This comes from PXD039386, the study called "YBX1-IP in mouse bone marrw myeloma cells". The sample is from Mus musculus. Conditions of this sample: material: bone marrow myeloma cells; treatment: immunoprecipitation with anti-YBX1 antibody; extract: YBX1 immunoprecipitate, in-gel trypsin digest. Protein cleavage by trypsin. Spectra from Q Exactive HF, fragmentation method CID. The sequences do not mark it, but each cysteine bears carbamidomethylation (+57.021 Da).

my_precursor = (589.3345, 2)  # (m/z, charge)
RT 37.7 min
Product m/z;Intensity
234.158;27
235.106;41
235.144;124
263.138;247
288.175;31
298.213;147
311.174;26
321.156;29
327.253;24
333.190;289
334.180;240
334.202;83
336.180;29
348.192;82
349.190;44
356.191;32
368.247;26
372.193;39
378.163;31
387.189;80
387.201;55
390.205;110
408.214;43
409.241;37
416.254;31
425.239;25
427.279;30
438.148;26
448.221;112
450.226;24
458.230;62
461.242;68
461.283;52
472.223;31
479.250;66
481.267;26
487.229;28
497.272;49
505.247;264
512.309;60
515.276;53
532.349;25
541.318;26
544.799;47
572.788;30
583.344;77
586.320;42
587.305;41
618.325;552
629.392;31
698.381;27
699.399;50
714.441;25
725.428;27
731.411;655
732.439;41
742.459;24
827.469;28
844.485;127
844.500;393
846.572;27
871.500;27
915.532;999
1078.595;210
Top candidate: VYALLLGDWK
Chance of being right: 0.99
Modifications: none | Chemical formula: C58H88N12O14 | Precursor mass error: +0.1 ppm | Share of listed intensity explained: 68% | Bond coverage: 8 of 9 | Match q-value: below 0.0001 | Organism: Mus musculus | Measured neutral mass: 1176.654 Da | Residues whose order the peaks leave open: W9-K10
Peak labels: 235.144: a2+ | 263.138: b2+ | 298.213: ALL internal | 333.190: y2+ | 334.180: b3+ | 348.192: YAL internal | 448.221: y3+ | 472.223: LGDW internal | 487.229: y4-H2O+ | 505.247: y4+ | 618.325: y5+ | 731.411: y6+ | 827.469: b8-H2O+ | 844.500: y7+ | 915.532: y8+ | 1078.595: y9+